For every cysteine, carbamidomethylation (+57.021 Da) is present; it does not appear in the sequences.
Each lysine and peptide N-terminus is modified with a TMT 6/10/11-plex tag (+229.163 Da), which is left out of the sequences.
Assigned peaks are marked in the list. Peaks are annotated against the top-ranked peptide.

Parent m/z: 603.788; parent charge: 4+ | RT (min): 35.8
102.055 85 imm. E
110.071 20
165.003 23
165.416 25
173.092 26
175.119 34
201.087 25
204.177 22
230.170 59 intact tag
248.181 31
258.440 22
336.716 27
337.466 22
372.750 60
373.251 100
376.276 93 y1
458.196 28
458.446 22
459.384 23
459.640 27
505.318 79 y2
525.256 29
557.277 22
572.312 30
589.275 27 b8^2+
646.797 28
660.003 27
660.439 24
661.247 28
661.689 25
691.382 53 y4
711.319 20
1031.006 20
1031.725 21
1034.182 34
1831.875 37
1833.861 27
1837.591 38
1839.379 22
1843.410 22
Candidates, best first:
  RM[Oxidation]QNDSAENETAEGEEK, fairly high
Modifications: oxidation on M2 | Elemental formula: C90[13C]8H160N26[15N]2O40S | Calculated monoisotopic mass: 2411.1276 Da | Bonds covered: 4 of 16 | Species: Mus musculus

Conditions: In terms of species, the sample is from Mus musculus. Protein digestion was performed with trypsin. Fragmentation was carried out by HCD, with Q Exactive as the instrument.